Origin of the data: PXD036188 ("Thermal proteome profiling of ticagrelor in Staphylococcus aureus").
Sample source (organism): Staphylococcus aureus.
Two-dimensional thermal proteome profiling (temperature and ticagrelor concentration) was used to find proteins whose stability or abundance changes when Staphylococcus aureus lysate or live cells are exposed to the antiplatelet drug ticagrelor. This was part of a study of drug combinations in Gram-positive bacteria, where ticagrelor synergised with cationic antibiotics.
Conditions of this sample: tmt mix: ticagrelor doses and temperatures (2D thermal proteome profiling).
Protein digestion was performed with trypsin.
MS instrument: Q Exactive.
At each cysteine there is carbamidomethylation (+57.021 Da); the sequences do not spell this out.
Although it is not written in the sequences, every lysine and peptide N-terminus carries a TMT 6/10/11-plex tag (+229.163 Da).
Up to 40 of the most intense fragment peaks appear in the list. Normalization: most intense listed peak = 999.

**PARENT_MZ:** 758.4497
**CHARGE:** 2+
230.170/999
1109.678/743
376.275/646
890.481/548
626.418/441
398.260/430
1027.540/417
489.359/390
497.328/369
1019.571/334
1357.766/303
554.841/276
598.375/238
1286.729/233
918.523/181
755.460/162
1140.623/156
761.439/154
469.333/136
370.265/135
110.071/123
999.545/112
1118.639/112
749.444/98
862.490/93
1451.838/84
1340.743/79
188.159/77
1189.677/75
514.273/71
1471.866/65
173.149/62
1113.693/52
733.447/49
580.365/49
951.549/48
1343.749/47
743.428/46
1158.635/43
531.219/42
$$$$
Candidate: PAVTYEHIK
Est. probability: 99%
Molecular formula: C65[13C]8H116N14[15N]2O18; Mass error: -0.9 ppm; Explained intensity: 76%; Bond coverage: 8 of 8; Protein: Queuine tRNA-ribosyltransferase (tgt, P66904); Residues: 2-10; Species: Staphylococcus aureus; Observed mass: 1514.885 Da; Order not shown by the fragments: none
Peaks accounted for:
tag ion: 230.17
y1: 376.28
b6: 890.48
y3: 626.42
b2: 398.26
b7: 1027.54
y2: 489.36
b3: 497.33
y6: 1019.57
b4: 598.38
y5: 918.52
y4: 755.46
b8: 1140.62
b5: 761.44
a3: 469.33
a2: 370.27
H immonium: 110.07
a7: 999.55
y7: 1118.64
p-18^2: 749.44
a6: 862.49
y8: 1189.68
b7^2: 514.27
a5: 733.45
b4-18: 580.37
b5-18: 743.43
internal TYEH: 531.22